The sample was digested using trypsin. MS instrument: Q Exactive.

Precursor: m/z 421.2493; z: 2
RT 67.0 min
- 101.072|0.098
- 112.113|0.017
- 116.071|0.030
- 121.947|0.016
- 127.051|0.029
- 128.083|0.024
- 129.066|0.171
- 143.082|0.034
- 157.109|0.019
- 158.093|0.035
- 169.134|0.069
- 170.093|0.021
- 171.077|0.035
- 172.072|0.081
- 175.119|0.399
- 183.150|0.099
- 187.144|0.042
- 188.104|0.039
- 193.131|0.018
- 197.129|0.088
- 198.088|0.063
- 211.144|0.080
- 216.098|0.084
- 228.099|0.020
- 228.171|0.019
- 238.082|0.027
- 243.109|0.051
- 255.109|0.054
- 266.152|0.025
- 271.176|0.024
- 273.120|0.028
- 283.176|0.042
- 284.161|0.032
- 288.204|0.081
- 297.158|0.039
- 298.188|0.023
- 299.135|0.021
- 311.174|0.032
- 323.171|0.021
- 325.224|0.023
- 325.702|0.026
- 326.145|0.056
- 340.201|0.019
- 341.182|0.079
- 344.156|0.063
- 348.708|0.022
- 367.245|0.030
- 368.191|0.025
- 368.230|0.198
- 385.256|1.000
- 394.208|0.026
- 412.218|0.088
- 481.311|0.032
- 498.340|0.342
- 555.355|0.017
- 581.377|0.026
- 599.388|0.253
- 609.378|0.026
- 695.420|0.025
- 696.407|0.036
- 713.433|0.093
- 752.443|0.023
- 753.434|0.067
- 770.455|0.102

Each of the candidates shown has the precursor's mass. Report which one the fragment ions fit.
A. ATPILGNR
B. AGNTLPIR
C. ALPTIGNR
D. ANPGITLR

B
Looking at matched b and y ions, we get 2 for A, 10 for B, 2 for C and 3 for D.

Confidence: 99%
Ion assignments: 385.256: y3 | 175.119: y1 | 498.340: y4 | 599.388: y5 | 368.230: y3-NH3 | 129.066: b2 | 770.455: y7 | 183.150: int(LP-CO) | 101.072: a2 | 713.433: y6 | 216.098: int(NT) | 172.072: int(GN) | 288.204: y2 | 211.144: int(LP) | 753.434: y7-NH3 | 344.156: b4 | 198.088: int(NT-H2O) | 326.145: b4-H2O | 255.109: int(GNT-H2O) | 243.109: b3 | 188.104: int(NT-CO) | 696.407: y6-NH3 | 158.093: y1-NH3 | 481.311: y4-NH3 | 367.245: y3-H2O | 273.120: int(GNT) | 581.377: y5-H2O | 695.420: y6-H2O | 271.176: y2-NH3 | 752.443: y7-H2O | 348.708: y6-NH3++ | 157.109: y1-H2O